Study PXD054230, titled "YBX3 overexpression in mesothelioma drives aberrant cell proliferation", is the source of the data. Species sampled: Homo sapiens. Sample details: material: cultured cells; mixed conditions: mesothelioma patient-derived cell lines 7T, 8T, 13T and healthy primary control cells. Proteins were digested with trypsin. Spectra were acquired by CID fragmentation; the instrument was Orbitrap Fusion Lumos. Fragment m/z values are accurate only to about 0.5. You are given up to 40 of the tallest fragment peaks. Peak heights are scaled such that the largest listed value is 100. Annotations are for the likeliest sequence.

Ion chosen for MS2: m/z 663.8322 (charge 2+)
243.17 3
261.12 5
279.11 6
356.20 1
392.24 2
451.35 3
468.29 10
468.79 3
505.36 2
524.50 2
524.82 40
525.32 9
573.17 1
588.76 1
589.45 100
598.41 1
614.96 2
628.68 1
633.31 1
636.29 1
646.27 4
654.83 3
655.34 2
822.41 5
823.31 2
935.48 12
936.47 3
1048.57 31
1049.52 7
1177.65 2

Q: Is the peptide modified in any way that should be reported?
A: Yes (a TMTpro tag on the N-terminus).

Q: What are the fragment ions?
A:
279.11 y(2) +EM
392.24 y(3) +L
822.41 b(4)
935.48 b(5) +L
1048.57 b(6) +L
1177.65 b(7) +E
261.12 y(2)-18
654.83 p-18^2
823.31 b(4) iso1
936.47 b(5) iso1
1049.52 b(6) iso1

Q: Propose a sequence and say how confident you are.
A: [+304.2071]-EMEQLLEM
Certainty: confident

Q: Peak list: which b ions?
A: b4, b5, b6 and b7.

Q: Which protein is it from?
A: Small kinetochore-associated protein (KNSTRN, Q9Y448), residues 309 to 316.

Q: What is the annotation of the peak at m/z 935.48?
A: m/z 935.48 corresponds to b(5), i.e. the first 5 residues (EMEQL), charge 1+.